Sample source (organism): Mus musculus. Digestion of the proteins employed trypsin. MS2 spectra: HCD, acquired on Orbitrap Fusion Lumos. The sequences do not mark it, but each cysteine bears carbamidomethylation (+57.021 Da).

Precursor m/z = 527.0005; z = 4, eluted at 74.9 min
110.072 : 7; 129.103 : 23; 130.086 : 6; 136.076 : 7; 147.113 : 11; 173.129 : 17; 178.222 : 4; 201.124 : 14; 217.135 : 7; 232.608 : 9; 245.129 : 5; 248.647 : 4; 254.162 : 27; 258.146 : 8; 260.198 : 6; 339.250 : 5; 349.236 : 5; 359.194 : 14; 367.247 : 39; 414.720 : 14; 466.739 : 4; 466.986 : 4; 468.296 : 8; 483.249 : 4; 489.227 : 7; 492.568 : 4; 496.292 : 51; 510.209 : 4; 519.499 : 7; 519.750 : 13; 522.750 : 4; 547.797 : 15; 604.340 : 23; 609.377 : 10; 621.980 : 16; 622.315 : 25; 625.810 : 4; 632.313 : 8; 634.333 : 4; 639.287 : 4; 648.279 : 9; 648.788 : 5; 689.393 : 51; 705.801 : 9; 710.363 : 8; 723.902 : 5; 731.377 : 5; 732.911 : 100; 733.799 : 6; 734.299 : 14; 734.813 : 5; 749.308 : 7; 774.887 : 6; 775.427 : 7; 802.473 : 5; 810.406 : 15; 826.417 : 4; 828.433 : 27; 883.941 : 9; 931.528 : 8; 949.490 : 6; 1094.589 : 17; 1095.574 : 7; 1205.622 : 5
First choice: RPIELSDYIHPVCLPDK with an iron(III) ion in place of three protons (+52.911 Da) (unlocalised)
Probability: 0.90
Next best: nothing close
Source protein: Prothrombin (F2, P00735); Taxon: Bos taurus; Neutral mass: 2103.973 Da
Peak assignments: y1 +K at 147.113; y3 +PD at 359.194; y5 +CL at 632.313; y6 +V at 731.377; y7 +P at 828.433; y7^2+ at 414.720; y8^2+ +H at 483.249; b2 +RP at 254.162; b3 +I at 367.247; b4 +E at 496.292; b4^2+ at 248.647; b5 +L at 609.377; b10^2+ at 639.287; y1-18 at 129.103; y1-17 at 130.086; b3-18 at 349.236; a3 at 339.250; a4 at 468.296; parent-17^4+ at 522.750; imm H at 110.072; imm Y at 136.076